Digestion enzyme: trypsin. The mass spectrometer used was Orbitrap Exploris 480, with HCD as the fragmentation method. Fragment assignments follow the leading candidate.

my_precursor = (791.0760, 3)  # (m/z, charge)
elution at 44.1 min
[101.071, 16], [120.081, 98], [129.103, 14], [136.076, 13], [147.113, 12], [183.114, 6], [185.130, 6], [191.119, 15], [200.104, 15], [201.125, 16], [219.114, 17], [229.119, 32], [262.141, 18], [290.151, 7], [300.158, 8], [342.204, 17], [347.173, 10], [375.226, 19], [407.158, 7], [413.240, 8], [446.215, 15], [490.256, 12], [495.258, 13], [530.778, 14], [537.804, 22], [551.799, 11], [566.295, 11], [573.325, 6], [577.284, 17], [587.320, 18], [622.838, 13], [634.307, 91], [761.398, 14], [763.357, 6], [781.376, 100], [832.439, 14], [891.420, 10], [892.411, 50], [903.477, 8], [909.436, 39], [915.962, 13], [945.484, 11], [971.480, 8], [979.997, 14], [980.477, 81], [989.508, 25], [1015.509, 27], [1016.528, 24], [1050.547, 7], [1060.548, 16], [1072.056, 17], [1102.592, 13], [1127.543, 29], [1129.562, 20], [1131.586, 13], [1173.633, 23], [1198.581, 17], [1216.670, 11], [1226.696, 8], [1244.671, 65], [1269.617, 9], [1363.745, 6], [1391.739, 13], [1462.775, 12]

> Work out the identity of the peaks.
147.113  y1 +K
262.141  y2 +D
375.226  y3 +L
490.256  y4 +D
577.284  y5 +S
634.307  y6 +G
781.376  y7 +F
909.436  y8 +Q
980.477  y9 +A
1127.543  y10 +F
1198.581  y11 +A
1269.617  y12 +A
915.962  y16++
979.997  y17++ +Q
1015.509  y18++ +A
1072.056  y19++ +L
1129.562  y20++ +D
229.119  b2 +LD
342.204  b3 +L
413.240  b4 +A
989.508  b8
495.258  b8++
1102.592  b9 +L
551.799  b9++
1173.633  b10 +A
587.320  b10++
1244.671  b11 +A
622.838  b11++
1391.739  b12 +F
1462.775  b13 +A
129.103  y1-H2O
891.420  y8-H2O
892.411  y8-NH3
446.215  y8-H2O++
201.125  a2
1216.670  a11
1363.745  a12
185.130  internal LA
191.119  internal AF-CO
200.104  internal AQ
219.114  internal AF
290.151  internal AAF
300.158  internal DLA
347.173  internal FAQ
407.158  internal FGSD
101.071  Q immonium
120.081  F immonium
136.076  Y immonium

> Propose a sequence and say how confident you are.
LDLAQYRELAAFAQFGSDLDK (confident)